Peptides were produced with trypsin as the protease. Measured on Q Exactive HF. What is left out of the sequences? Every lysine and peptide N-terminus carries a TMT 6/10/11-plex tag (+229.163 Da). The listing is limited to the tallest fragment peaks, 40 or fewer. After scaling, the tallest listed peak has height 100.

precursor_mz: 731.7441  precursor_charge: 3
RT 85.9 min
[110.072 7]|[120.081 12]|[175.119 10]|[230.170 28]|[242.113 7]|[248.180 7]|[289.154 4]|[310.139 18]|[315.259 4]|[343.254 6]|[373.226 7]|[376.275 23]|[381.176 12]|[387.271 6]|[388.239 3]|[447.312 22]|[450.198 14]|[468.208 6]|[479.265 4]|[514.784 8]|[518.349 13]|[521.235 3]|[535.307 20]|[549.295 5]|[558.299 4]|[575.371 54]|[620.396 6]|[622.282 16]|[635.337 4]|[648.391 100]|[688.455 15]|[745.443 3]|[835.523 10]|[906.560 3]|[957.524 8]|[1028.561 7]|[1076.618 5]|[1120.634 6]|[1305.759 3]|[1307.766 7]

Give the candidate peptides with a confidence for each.
ASFLPPDASATAFLGAAK, 0.99

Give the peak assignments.
immonium F = 120.081; cleaved tag = 230.170; internal-PPD = 310.139; y1 = 376.275; internal-PPDA = 381.176; b2 = 388.239; y2 = 447.312; internal-PPDAS = 468.208; y3 = 518.349; b3 = 535.307; y4 = 575.371; a4 = 620.396; b4 = 648.391; y5 = 688.455; b5 = 745.443; y6 = 835.523; y7 = 906.560; b7 = 957.524; b8 = 1028.561

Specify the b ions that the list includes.
b2, b3, b4, b5, b7 and b8.

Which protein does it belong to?
Cardiomyopathy-associated protein 5 (CMYA5, A0A3Q2HGQ7), residues 380 to 397.

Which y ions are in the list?
y1, y2, y3, y4, y5, y6 and y7.

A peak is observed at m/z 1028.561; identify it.
The ion b8 gives the peak at m/z 1028.561; it corresponds to the first 8 residues (ASFLPPDA), charge 1+.